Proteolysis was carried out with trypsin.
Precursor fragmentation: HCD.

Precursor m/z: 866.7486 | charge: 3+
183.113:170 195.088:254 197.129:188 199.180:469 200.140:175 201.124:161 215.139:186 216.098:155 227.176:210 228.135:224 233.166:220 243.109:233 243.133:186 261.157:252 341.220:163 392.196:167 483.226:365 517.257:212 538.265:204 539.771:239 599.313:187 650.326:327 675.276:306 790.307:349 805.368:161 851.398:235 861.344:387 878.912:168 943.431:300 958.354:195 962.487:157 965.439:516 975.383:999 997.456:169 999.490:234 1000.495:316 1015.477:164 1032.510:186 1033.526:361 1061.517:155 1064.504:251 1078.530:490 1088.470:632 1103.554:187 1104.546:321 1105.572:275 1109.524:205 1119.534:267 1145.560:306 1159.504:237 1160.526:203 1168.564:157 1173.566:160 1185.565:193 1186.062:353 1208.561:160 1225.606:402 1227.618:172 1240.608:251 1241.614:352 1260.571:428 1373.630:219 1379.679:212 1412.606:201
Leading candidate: GHLDNISNNLFLTAINADN(-17.03)GEMNK (prob. 0.70)
Precursor neutral mass: 2597.224 Da
Ion assignments: 183.11 = int. IS-H2O; 195.09 = b2; 197.13 = int. LT-H2O; 200.14 = int. NI-CO; 201.12 = int. IS; 215.14 = int. LT; 228.14 = int. NI; 261.16 = y2; 392.20 = y3; 483.23 = b9++; 539.77 = b10++; 650.33 = b6; 675.28 = y6; 790.31 = y7; 851.40 = b8; 861.34 = y8; 958.35 = y9-NH3; 962.49 = b18++; 965.44 = b9; 975.38 = y9; 1061.52 = b10-NH3; 1078.53 = b10; 1088.47 = y10; 1159.50 = y11; 1160.53 = b22-H2O++; 1208.56 = b11-NH3; 1225.61 = b11; 1260.57 = y12; 1373.63 = y13